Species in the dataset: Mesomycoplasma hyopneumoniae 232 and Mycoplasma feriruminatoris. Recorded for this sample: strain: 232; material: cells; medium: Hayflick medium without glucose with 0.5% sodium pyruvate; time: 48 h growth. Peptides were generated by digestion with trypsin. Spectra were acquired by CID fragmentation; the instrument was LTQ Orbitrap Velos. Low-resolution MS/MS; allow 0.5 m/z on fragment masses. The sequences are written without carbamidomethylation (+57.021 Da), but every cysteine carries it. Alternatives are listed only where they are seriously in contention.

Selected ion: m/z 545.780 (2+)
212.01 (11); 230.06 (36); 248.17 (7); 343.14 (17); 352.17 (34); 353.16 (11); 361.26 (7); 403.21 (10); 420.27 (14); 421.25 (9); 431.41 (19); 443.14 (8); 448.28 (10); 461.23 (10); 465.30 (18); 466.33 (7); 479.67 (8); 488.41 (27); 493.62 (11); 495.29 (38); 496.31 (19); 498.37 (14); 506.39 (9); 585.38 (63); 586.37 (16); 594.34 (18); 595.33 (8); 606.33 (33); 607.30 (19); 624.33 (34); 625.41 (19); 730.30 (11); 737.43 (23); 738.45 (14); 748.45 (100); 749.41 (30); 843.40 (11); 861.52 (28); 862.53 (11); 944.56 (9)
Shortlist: {"DNLYSHITK": "99%"}
PTMs: none
Formula: C48H75N13O16
Calculated mass: 1089.5455 Da
Bonds covered: 8 of 8
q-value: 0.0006
From protein: ATPase dynein-related AAA domain-containing protein (mhp696, Q5ZZL2)
Precursor neutral mass: 1089.545 Da
Stretches of unproven order: none
Explained peaks: 248.17 y2; 361.26 y3; 498.37 y4; 585.38 y5; 748.45 y6; 861.52 y7; 431.41 y7++; 488.41 y8++; 230.06 b2; 343.14 b3; 506.39 b4; 730.30 b6; 843.40 b7; 944.56 b8; 212.01 b2-H2O; 586.37 y5 isotope; 749.41 y6 isotope; 862.53 y7 isotope